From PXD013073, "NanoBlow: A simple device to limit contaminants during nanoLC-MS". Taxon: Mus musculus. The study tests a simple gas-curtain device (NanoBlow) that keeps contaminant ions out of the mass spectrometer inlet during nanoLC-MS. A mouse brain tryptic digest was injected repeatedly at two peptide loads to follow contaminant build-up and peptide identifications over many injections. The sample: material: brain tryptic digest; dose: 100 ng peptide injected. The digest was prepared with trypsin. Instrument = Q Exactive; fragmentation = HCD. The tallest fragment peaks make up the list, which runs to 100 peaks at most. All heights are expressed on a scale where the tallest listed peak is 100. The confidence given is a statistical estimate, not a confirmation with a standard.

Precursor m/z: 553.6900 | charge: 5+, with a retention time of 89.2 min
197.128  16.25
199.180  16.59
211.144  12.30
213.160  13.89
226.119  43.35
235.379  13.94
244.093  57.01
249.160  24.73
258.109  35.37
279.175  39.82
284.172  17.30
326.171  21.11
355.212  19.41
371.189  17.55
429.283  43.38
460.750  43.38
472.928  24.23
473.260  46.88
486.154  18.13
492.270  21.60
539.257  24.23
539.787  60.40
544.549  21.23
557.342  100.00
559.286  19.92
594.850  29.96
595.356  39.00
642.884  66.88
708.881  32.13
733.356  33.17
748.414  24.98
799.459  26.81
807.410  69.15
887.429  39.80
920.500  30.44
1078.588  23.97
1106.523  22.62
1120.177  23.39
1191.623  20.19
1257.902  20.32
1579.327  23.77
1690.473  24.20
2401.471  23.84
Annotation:
mz,ion
284.17,y2 +HK
355.21,y3 +A
492.27,y4 +H
807.41,y7 +SDL
920.50,y8 +L
460.75,y8 2+
539.79,y10 2+ +SA
708.88,y14 2+
472.93,y14 3+
258.11,b3 +ADA
371.19,b4 +L
887.43,b19 2+
539.26,b6-NH3
226.12,internal PGA
326.17,internal DLP
Sequence: ADALANAAGHLDDLPGALSALSDLHAHK
Conf.: 0.90
Mods: none; Elemental formula: C119H190N36O40; Precursor mass error: +7.1 ppm; Bond coverage: 10 of 27; Measured neutral mass: 2763.414 Da; Stretches of unproven order: A1-A3, A5-L14, P15-L18, S22-L24, H27-K28